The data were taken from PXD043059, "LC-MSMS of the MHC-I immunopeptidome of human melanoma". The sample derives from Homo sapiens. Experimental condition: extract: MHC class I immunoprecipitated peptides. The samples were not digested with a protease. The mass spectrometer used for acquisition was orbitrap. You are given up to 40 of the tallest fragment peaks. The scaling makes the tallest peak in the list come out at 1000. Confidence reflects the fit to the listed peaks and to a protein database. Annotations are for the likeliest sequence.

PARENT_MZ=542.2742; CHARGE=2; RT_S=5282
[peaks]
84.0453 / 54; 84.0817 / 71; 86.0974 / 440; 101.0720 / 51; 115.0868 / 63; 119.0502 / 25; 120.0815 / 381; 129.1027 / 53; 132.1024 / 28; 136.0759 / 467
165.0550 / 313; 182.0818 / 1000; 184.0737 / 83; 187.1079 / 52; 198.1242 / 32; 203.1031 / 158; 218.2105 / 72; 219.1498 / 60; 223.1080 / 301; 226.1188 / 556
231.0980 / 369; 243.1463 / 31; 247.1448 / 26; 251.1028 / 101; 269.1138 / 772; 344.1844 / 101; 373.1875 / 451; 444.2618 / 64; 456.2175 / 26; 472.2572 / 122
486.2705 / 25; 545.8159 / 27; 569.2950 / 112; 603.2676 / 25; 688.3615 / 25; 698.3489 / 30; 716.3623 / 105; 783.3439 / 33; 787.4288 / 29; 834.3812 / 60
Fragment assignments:
  84.05 immonium E-H2O
  86.10 immonium L/I
  101.07 immonium Q
  120.08 immonium F
  136.08 immonium Y
  182.08 y1
  187.11 int(VS)
  198.12 int(PQ-CO)
  203.10 a2
  219.15 int(FV-CO)
  226.12 int(PQ)
  231.10 b2
  247.14 int(FV)
  251.10 y2-H2O
  269.11 y2
  344.18 b3
  373.19 int(PQF)
  472.26 int(PQFV)
  486.27 int(LPQF)
  569.30 b5
  698.35 b6-H2O
  716.36 b6
Leading candidate: TELPQFVSY [firm, 99%]
Modified residues: none
Theoretical neutral mass: 1082.5284 Da
Mass error: +5.0 ppm
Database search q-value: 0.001
Protein match: Tubulin--tyrosine ligase-like protein 12 (TTLL12, Q14166)
Position in protein: 395-403
Order not fixed by the main ion series: T1-E2, P4-Q5